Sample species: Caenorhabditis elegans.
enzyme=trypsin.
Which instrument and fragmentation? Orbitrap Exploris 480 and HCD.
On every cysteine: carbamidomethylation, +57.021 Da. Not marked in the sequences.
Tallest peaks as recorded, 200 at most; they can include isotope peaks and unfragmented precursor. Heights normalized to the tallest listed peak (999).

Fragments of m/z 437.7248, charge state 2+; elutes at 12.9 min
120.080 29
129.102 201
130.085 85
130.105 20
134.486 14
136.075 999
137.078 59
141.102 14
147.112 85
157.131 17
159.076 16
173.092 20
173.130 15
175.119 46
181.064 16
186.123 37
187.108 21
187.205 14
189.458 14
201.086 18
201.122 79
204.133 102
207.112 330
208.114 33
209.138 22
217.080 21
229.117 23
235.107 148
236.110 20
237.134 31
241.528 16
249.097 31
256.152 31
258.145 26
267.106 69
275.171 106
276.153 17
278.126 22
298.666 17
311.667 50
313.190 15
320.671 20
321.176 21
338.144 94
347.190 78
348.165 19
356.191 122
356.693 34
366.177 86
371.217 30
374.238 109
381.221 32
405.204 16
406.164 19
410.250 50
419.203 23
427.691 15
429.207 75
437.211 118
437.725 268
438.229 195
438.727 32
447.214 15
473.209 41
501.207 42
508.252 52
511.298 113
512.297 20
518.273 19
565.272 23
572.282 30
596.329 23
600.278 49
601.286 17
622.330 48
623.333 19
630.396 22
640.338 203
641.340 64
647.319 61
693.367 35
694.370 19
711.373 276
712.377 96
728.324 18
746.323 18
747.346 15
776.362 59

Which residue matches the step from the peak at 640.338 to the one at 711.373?
A residue mass of 71.037, that of alanine (A), matches the observed gap of 71.035.

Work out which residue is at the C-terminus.
Lysine, symbol K.

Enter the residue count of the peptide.
8 residues long.

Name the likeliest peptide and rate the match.
YAEHVAGK
Estimated confidence: 99%

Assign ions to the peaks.
147.112: y1, 204.133: y2, 275.171: y3, 374.238: y4, 511.298: y5, 256.152: y5^2, 640.338: y6, 320.671: y6^2, 711.373: y7, 356.191: y7^2, 235.107: b2, 501.207: b4, 600.278: b5, 728.324: b7, 129.102: y1-H2O, 130.085: y1-NH3, 186.123: y2-H2O, 187.108: y2-NH3, 258.145: y3-NH3, 622.330: y6-H2O, 311.667: y6-H2O^2, 693.367: y7-H2O, 347.190: y7-H2O^2, 207.112: a2, 473.209: a4, 572.282: a5, 429.207: parent-NH3^2, 437.725: parent^2, 173.092: int(AE-CO), 201.086: int(AE), 209.138: int(HV-CO), 237.134: int(HV), 249.097: int(EH-H2O), 267.106: int(EH), 338.144: int(AEH), 348.165: int(EHV-H2O), 366.177: int(EHV), 437.211: int(AEHV), 136.075: imm Y, 130.105: y1-H2O+i, 137.078: imm Y+i, 208.114: a2+i, 236.110: b2+i, 356.693: y7^2+i, 438.229: parent^2+i, 438.727: parent^2+2i, 512.297: y5+i, 601.286: b5+i, 623.333: y6-H2O+i, 641.340: y6+i, 694.370: y7-H2O+i, 712.377: y7+i

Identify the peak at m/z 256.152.
The identity of the m/z 256.152 peak is y5^2: the last 5 residues (HVAGK), charge 2+.

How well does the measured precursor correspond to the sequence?
The computed m/z is 437.7245; the error is therefore +0.7 ppm.

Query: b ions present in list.
b2, b4, b5 and b7.